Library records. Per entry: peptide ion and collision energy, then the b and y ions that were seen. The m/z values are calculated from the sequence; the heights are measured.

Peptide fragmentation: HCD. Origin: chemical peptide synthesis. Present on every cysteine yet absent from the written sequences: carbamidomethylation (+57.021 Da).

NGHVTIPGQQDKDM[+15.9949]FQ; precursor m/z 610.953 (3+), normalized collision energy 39
147.08, 547 <y(1)> | 294.14, 139 <y(2)> | 309.13, 835 <b(3)> | 408.20, 344 <b(4)>
441.18, 54 <y(3)> | 509.25, 356 <b(5)> | 528.23, 60 <y(8)++> | 622.33, 236 <b(6)>
684.30, 25 <y(5)> | 799.33, 59 <y(6)> | 927.39, 45 <y(7)> | 1055.45, 1000 <y(8)>

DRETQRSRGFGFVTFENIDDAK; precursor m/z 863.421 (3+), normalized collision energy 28
147.11, 207 <y(1)> | 218.15, 308 <y(2)> | 333.18, 184 <y(3)> | 448.20, 87 <y(4)>
561.29, 46 <y(5)> | 675.33, 71 <y(6)> | 819.41, 160 <b(14)++> | 858.42, 1000 <y(15)++>
957.47, 67 <b(16)++> | 1014.49, 76 <b(17)++> | 1071.03, 72 <b(18)++> | 1094.54, 51 <y(19)++>
1128.54, 154 <b(19)++> | 1186.06, 50 <b(20)++>

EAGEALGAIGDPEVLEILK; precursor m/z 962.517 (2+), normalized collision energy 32
147.11, 113 <y(1)> | 201.09, 162 <b(2)> | 258.11, 647 <b(3)> | 260.20, 143 <y(2)>
373.28, 116 <y(3)> | 387.15, 142 <b(4)> | 458.19, 119 <b(5)> | 502.32, 141 <y(4)>
571.27, 124 <b(6)> | 615.41, 190 <y(5)> | 699.33, 213 <b(8)> | 714.48, 108 <y(6)>
940.57, 1000 <y(8)> | 1055.60, 129 <y(9)> | 1112.62, 744 <y(10)> | 1225.70, 444 <y(11)>
1296.74, 194 <y(12)> | 1353.76, 693 <y(13)> | 1466.85, 205 <y(14)>

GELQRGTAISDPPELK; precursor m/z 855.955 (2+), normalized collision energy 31
147.11, 23 <y(1)> | 260.20, 44 <y(2)> | 389.24, 4 <y(3)> | 486.29, 49 <y(4)>
564.79, 4 <b(11)++> | 583.34, 1000 <y(5)> | 613.31, 4 <b(12)++> | 641.34, 3 <b(6)>
661.84, 3 <b(13)++> | 698.37, 4 <y(6)> | 726.36, 11 <b(14)++> | 762.92, 11 <y(14)++>
782.90, 10 <b(15)++> | 785.40, 10 <y(7)> | 813.42, 9 <b(8)> | 898.49, 10 <y(8)>
926.51, 29 <b(9)> | 969.53, 3 <y(9)> | 1013.54, 15 <b(10)> | 1128.56, 942 <b(11)>
1225.62, 9 <b(12)> | 1451.71, 19 <b(14)> | 1564.80, 9 <b(15)>

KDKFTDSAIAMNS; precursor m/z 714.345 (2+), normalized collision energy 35
106.05, 154 <y(1)> | 220.09, 788 <y(2)> | 244.13, 159 <b(2)> | 351.13, 139 <y(3)>
372.22, 159 <b(3)> | 422.17, 145 <y(4)> | 447.22, 195 <b(8)++> | 503.76, 144 <b(9)++>
735.37, 247 <b(6)> | 822.40, 252 <b(7)> | 893.44, 1000 <b(8)> | 1006.52, 428 <b(9)>
1077.56, 668 <b(10)> | 1208.60, 142 <b(11)>

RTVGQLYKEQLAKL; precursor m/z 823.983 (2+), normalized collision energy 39
132.10, 25 <y(1)> | 258.16, 71 <b(2)> | 260.20, 378 <y(2)> | 331.23, 124 <y(3)>
357.22, 77 <b(3)> | 414.25, 117 <b(4)> | 444.32, 24 <y(4)> | 538.30, 328 <b(9)++>
542.30, 476 <b(5)> | 602.33, 165 <b(10)++> | 655.39, 609 <b(6)> | 694.39, 33 <b(12)++>
818.45, 1000 <b(7)> | 946.55, 312 <b(8)> | 1075.59, 270 <b(9)> | 1203.65, 124 <b(10)>
1316.73, 65 <b(11)> | 1387.77, 78 <b(12)>

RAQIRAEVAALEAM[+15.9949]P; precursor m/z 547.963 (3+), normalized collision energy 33
116.07, 368 <y(1)> | 263.11, 42 <y(2)> | 313.20, 3 <b(5)++> | 334.14, 9 <y(3)>
356.20, 7 <b(3)> | 413.24, 21 <b(7)++> | 462.77, 8 <b(8)++> | 498.29, 43 <b(9)++>
533.81, 297 <b(10)++> | 590.35, 315 <b(11)++> | 654.87, 1000 <b(12)++> | 690.39, 880 <b(13)++>
763.91, 347 <b(14)++>

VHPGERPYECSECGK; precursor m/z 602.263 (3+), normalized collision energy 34
147.11, 196 <y(1)> | 204.13, 207 <y(2)> | 237.13, 664 <b(2)> | 364.16, 218 <y(3)>
493.21, 64 <y(4)> | 580.24, 41 <y(5)> | 736.30, 75 <y(12)++> | 740.27, 50 <y(6)>
784.83, 1000 <y(13)++> | 1129.43, 48 <y(9)>

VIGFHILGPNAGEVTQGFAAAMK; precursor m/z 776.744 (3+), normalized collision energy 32
147.11, 203 <y(1)> | 213.16, 248 <b(2)> | 270.18, 62 <b(3)> | 278.15, 230 <y(2)>
349.19, 328 <y(3)> | 412.21, 39 <y(8)++> | 420.23, 348 <y(4)> | 462.73, 55 <y(9)++>
467.78, 35 <b(9)++> | 491.26, 284 <y(5)> | 512.27, 24 <y(10)++> | 524.80, 185 <b(10)++>
554.31, 312 <b(5)> | 560.32, 241 <b(11)++> | 588.83, 173 <b(12)++> | 638.33, 196 <y(6)>
653.35, 121 <b(13)++> | 667.39, 385 <b(6)> | 695.35, 1000 <y(7)> | 753.41, 62 <b(15)++>
780.48, 447 <b(7)> | 823.41, 373 <y(8)> | 837.50, 364 <b(8)> | 924.46, 968 <y(9)>
1023.53, 340 <y(10)> | 1048.59, 180 <b(10)> | 1119.63, 140 <b(11)> | 1152.57, 81 <y(11)>
1176.65, 138 <b(12)> | 1209.59, 128 <y(12)> | 1280.63, 46 <y(13)> | 1305.69, 344 <b(13)>
1404.76, 67 <b(14)>

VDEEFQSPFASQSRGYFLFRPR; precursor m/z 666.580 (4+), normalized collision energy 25
175.12, 12 <y(1)> | 215.10, 249 <b(2)> | 344.15, 147 <b(3)> | 473.19, 148 <b(4)>
528.95, 22 <y(13)+++> | 577.97, 27 <y(14)+++> | 610.33, 597 <y(15)+++> | 620.26, 61 <b(5)>
639.34, 904 <y(16)+++> | 682.02, 802 <y(17)+++> | 713.89, 15 <y(11)++> | 731.04, 1000 <y(18)+++>
748.31, 34 <b(6)> | 757.40, 22 <y(12)++> | 774.06, 489 <y(19)+++> | 792.92, 14 <y(13)++>
817.07, 473 <y(20)+++> | 835.35, 20 <b(7)> | 855.42, 538 <y(21)+++> | 914.98, 134 <y(15)++>
958.50, 111 <y(16)++> | 1022.53, 24 <y(17)++>

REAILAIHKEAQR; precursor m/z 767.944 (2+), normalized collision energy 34
175.12, 1000 <y(1)> | 286.15, 324 <b(2)> | 357.19, 193 <b(3)> | 374.21, 975 <y(3)>
452.77, 89 <b(8)++> | 470.27, 96 <b(4)> | 503.26, 143 <y(4)> | 516.82, 399 <b(9)++>
533.31, 119 <y(9)++> | 581.34, 485 <b(10)++> | 583.36, 148 <b(5)> | 616.86, 354 <b(11)++>
625.37, 192 <y(11)++> | 631.35, 184 <y(5)> | 654.39, 355 <b(6)> | 680.89, 337 <b(12)++>
689.89, 256 <y(12)++> | 767.48, 526 <b(7)> | 881.50, 296 <y(7)> | 904.54, 292 <b(8)>
952.53, 372 <y(8)> | 1032.63, 254 <b(9)> | 1065.62, 353 <y(9)> | 1161.67, 384 <b(10)>
1178.70, 153 <y(10)> | 1232.71, 172 <b(11)> | 1249.74, 317 <y(11)> | 1360.77, 453 <b(12)>
1378.78, 498 <y(12)>